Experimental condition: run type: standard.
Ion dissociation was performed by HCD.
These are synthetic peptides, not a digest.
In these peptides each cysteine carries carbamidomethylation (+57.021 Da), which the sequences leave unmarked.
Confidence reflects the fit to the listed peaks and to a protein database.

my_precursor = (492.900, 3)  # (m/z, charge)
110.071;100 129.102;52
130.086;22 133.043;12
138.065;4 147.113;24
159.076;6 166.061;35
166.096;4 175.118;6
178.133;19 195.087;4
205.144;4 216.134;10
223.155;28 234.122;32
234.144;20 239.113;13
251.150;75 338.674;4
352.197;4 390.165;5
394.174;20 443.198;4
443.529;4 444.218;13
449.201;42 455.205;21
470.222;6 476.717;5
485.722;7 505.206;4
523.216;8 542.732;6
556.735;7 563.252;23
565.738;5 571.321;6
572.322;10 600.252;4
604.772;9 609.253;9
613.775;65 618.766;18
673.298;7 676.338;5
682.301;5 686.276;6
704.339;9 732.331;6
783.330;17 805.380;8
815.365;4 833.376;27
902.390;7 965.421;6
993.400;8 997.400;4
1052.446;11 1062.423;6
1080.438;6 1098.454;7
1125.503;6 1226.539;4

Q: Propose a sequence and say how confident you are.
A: LHTGERPYECSK
Probability correct: 99%

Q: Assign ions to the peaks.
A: 110.071 immonium H; 129.102 y(1)-H2O; 130.086 y(1)-NH3; 133.043 immonium C(cam); 147.113 y(1); 159.076 int TG; 216.134 y(2)-H2O; 223.155 a(2); 234.144 y(2); 239.113 int HT; 251.150 b(2); 352.197 b(3); 390.165 int PYE; 394.174 y(3); 444.218 int TGER; 455.205 y(11)(3+); 470.222 y(7)(2+); 505.206 y(4)-H2O; 523.216 y(4); 563.252 y(9)(2+); 604.772 y(10)-H2O(2+); 613.775 y(10)(2+); 673.298 y(11)-H2O(2+); 682.301 y(11)(2+); 686.276 y(5); 783.330 y(6); 1125.503 y(9); 1226.539 y(10)